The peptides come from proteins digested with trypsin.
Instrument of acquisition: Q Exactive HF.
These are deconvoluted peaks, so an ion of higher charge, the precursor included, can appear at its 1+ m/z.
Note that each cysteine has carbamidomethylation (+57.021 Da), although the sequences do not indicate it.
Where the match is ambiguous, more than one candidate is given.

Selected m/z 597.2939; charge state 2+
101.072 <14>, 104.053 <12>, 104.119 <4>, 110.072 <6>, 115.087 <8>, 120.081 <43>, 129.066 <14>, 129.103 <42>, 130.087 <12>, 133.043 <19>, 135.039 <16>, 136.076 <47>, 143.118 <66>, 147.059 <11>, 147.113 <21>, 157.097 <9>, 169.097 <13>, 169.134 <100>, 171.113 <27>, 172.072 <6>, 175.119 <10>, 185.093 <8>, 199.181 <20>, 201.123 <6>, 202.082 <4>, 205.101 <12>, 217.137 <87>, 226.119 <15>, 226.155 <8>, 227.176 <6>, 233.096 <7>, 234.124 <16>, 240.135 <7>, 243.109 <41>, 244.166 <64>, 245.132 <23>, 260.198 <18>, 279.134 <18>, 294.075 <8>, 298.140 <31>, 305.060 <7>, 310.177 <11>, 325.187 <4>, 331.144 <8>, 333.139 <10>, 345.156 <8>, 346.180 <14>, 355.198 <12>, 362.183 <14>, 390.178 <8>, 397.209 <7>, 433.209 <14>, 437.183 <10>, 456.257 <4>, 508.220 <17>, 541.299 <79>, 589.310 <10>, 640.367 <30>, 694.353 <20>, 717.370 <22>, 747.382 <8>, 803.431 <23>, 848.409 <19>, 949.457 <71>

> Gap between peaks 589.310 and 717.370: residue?
Gap: 128.060 | Match: glutamine (Q) | Residue mass: 128.059

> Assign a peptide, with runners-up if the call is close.
#1 LMTMQRPGPY, probability 99%

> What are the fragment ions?
y2 (279.13), y4 (433.21), y5 (589.31), y6 (717.37), y7 (848.41), y8 (949.46), b2 (245.13), b3 (346.18), a2 (217.14), immonium Q (101.07), immonium M (104.05), immonium Y (136.08)

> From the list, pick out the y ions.
y2, y4, y5, y6, y7 and y8.